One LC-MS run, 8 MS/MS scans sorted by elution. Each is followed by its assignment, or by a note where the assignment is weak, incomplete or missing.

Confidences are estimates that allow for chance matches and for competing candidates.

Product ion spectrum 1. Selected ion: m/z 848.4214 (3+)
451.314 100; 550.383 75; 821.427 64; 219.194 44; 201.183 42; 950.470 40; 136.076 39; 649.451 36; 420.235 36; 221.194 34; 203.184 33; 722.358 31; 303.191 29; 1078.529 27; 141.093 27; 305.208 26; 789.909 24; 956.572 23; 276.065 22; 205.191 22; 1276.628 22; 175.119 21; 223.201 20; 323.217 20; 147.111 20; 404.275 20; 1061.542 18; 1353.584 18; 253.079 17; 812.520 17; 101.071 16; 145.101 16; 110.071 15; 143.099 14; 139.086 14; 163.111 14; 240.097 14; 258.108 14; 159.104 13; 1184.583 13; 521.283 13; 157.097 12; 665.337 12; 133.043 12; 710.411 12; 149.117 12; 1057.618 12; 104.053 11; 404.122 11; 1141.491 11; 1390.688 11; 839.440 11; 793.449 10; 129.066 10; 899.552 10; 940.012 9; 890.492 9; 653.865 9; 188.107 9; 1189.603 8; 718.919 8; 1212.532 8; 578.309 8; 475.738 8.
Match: (itraq8)-DTGSGVEQC(cam)DMTGSYVVK(itraq8) selected as M+2, almost certain
Formula: C92[13C]14H173N27[15N]2O38S2
Identified fragments: [(101.071, "Q immonium"), (104.053, "M immonium"), (133.043, "C(cam) immonium"), (136.076, "Y immonium"), (157.097, "int. GV"), (240.097, "int. EQ-H2O"), (258.108, "int. EQ"), (276.065, "int. C(cam)D"), (404.122, "int. QC(cam)D"), (420.235, "b1"), (451.314, "y1"), (521.283, "b2"), (550.383, "y2"), (578.309, "b3"), (649.451, "y3"), (665.337, "b4"), (722.358, "b5"), (812.520, "y4"), (821.427, "b6"), (899.552, "y5"), (950.470, "b7"), (956.572, "y6"), (1057.618, "y7"), (1078.529, "b8"), (1353.584, "b10")]

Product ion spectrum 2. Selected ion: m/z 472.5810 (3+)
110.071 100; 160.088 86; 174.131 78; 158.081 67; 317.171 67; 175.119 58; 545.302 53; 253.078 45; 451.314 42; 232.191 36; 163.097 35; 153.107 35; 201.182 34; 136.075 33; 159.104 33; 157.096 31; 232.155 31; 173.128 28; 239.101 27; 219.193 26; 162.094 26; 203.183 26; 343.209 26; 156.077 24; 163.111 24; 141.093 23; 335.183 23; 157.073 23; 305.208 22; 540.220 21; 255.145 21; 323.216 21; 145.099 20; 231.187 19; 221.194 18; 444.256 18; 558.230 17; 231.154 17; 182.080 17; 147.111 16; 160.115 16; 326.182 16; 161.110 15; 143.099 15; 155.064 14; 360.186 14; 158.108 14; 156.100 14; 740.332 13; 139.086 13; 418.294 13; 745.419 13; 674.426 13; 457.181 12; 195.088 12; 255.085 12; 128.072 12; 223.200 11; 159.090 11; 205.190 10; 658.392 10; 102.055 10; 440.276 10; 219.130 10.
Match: HGDFTLSITTPAR, almost certain
Formula: C62H98N18O20; Precursor error: +0.5 ppm
Identified fragments: [(110.071, "H immonium"), (175.119, "y1"), (195.088, "b2"), (326.182, "y3-NH3"), (343.209, "y3"), (444.256, "y4"), (457.181, "b4"), (540.220, "b5-H2O"), (545.302, "y5"), (558.230, "b5"), (658.392, "y6"), (740.332, "b7-H2O"), (745.419, "y7")]

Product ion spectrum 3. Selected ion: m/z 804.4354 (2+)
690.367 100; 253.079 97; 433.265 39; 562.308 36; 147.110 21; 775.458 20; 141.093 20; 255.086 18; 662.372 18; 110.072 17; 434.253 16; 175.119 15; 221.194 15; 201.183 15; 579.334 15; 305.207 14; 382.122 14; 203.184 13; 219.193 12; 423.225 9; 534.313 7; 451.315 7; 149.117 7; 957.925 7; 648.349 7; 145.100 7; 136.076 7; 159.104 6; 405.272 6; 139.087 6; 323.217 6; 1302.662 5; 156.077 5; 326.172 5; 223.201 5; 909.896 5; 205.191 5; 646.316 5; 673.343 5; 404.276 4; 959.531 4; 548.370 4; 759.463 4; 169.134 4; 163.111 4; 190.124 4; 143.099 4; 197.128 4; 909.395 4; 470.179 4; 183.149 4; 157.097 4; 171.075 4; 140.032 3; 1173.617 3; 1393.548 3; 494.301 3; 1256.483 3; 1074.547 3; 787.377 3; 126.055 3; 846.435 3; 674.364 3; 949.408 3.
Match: (itraq8)-EVDISIPDTTGR selected as M+1, more likely than not
Identified fragments: [(175.119, "y1"), (434.253, "b1"), (646.316, "y6"), (648.349, "b3"), (846.435, "y8"), (959.531, "y9"), (1074.547, "y10"), (1173.617, "b8")]

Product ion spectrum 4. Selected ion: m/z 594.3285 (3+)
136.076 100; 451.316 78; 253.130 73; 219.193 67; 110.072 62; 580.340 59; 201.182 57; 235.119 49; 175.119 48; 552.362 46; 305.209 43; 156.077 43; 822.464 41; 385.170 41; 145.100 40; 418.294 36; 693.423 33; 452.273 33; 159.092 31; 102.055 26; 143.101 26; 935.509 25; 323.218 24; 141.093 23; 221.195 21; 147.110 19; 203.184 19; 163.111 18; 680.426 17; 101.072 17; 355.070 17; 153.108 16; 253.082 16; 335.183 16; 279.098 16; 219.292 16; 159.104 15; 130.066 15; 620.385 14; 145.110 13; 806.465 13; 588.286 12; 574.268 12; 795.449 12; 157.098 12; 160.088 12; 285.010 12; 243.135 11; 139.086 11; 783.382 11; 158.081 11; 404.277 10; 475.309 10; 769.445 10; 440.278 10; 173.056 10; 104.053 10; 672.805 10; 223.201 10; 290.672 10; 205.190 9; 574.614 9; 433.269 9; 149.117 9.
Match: (itraq8)-FQLEYDGATK(itraq8) selected as M+1, almost certain
Formula: C67[13C]14H126N18[15N]2O24
Identified fragments: [(101.072, "Q immonium"), (102.055, "E immonium"), (136.076, "Y immonium"), (305.209, "cleaved tag"), (451.316, "y1"), (452.273, "b1"), (552.362, "y2"), (580.340, "b2"), (680.426, "y4"), (693.423, "b3"), (795.449, "y5"), (822.464, "b4")]

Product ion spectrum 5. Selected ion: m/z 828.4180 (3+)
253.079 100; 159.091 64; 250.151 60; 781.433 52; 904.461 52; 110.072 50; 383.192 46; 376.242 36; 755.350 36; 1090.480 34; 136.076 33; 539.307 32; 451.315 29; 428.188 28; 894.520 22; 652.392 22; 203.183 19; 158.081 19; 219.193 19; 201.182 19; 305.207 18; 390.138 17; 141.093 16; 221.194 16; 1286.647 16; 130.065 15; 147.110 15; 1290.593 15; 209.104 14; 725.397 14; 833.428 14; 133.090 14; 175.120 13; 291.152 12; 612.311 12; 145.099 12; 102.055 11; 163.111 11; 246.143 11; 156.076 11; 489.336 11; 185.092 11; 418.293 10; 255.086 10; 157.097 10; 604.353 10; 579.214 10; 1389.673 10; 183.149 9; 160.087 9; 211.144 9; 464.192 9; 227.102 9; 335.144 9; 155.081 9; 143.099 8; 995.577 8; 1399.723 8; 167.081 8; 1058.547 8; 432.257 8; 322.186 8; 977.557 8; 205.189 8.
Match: (itraq8)-AYIEITTM(ox)EDDGVLAIHANS, highly likely
Formula: C100[13C]7H171N26[15N]O38S; Precursor error: +4.7 ppm; Specificity: one end was not made by the enzyme
Identified fragments: [(102.055, "E immonium"), (110.072, "H immonium"), (136.076, "Y immonium"), (322.186, "int. AIH"), (376.242, "b1"), (428.188, "y4"), (539.307, "b2"), (612.311, "y6"), (652.392, "b3"), (725.397, "y7"), (781.433, "b4"), (894.520, "b5"), (977.557, "b6-H2O"), (995.577, "b6")]

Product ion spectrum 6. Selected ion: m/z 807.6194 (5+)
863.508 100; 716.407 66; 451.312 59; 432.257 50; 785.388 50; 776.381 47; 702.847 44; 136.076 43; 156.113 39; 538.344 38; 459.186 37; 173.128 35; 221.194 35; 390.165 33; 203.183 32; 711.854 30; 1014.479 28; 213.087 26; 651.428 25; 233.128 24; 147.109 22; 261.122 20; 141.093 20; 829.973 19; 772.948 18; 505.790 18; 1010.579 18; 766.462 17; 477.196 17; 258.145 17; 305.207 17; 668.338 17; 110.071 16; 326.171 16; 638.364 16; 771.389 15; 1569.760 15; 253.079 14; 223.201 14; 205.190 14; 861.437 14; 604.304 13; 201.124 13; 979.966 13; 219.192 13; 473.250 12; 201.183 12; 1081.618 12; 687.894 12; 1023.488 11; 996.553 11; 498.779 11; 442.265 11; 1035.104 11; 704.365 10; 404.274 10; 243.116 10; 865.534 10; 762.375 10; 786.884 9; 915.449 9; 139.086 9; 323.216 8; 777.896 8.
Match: (itraq8)-SLGLTSADGYHVTDLFDNYNLGVVRPDDELK(itraq8) selected as M+2, about even; (itraq8)-SLGLTSADGYHVTDLFDN(deam)YNLGVVRPDDELK(itraq8) selected as M+1, less likely; (itraq8)-SLGLTSADGYHVTDLFDNYN(deam)LGVVRPDDELK(itraq8) selected as M+1, less likely
The extra dalton could be deamidation or an isotope peak.
Identified fragments for the leading candidate: [(110.071, "H immonium"), (136.076, "Y immonium"), (451.312, "y1"), (638.364, "y8²⁺"), (687.894, "y9²⁺"), (716.407, "y10²⁺"), (772.948, "y11²⁺"), (829.973, "y12²⁺"), (861.437, "b14²⁺"), (863.508, "b6")]

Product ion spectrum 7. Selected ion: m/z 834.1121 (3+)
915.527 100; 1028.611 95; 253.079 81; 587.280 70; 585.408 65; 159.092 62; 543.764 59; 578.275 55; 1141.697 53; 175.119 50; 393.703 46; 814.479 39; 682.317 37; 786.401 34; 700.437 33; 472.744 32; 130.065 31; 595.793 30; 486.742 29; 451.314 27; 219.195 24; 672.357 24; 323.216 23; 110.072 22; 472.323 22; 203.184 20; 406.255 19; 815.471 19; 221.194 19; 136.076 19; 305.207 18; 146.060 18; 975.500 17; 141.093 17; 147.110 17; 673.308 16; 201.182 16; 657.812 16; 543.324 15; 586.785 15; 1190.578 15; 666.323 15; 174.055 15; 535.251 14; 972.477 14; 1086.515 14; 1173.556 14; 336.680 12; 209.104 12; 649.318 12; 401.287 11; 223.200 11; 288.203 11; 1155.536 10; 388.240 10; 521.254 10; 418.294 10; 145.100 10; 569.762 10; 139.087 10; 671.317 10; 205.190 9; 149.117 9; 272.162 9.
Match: (itraq8)-THENWNSWLLTNDIALIR, almost certain
Formula: C106[13C]7H174N31[15N]O32; Precursor error: -1.3 ppm; Specificity: one end was not made by the enzyme
Identified fragments: [(110.072, "H immonium"), (159.092, "W immonium"), (175.119, "y1"), (272.162, "b2²⁺"), (288.203, "y2"), (336.680, "b3²⁺"), (393.703, "b4²⁺"), (401.287, "y3"), (406.255, "b1"), (472.323, "y4"), (486.742, "b5²⁺"), (535.251, "b6-NH3²⁺"), (543.324, "b2"), (543.764, "b6²⁺"), (578.275, "b7-H2O²⁺"), (585.408, "y5"), (587.280, "b7²⁺"), (671.317, "b8-H2O²⁺"), (672.357, "b3"), (700.437, "y6"), (786.401, "b4"), (814.479, "y7"), (915.527, "y8"), (972.477, "b5"), (1028.611, "y9"), (1086.515, "b6"), (1141.697, "y10"), (1155.536, "b7-H2O"), (1173.556, "b7")]

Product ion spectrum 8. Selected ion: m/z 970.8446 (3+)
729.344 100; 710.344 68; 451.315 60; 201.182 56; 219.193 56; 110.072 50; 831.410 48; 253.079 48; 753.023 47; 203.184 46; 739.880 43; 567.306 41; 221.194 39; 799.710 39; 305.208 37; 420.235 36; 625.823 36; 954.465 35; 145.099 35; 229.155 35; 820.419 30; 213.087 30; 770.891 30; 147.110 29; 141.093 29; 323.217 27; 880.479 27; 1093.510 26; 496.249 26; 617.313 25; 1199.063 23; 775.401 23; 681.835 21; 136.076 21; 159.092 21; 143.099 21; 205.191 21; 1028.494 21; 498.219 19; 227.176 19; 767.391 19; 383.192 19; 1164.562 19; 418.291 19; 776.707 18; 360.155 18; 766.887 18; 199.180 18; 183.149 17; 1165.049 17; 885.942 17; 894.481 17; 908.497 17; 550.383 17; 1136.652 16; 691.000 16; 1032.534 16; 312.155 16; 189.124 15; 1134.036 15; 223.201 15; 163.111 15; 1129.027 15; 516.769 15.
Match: (itraq8)-FDWHTLEEGLEISETTGK(itraq8)PL, highly likely
Formula: C118[13C]14H204N30[15N]2O41; Precursor error: -5.2 ppm; Specificity: one end was not made by the enzyme
Identified fragments: [(110.072, "H immonium"), (159.092, "W immonium"), (229.155, "y2"), (496.249, "b5²⁺"), (567.306, "b2"), (617.313, "b7²⁺"), (681.835, "b8²⁺"), (710.344, "b9²⁺"), (766.887, "b10²⁺"), (767.391, "b10²⁺ isotope"), (820.419, "y19³⁺"), (831.410, "b11²⁺"), (1136.652, "y8")]

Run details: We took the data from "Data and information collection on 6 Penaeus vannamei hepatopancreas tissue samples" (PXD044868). Organism: Penaeus vannamei. Sample conditions: material: hepatopancreas; treatment: white spot syndrome virus infection; time: 12 h post infection. enzyme=trypsin. Instrument: Q Exactive HF.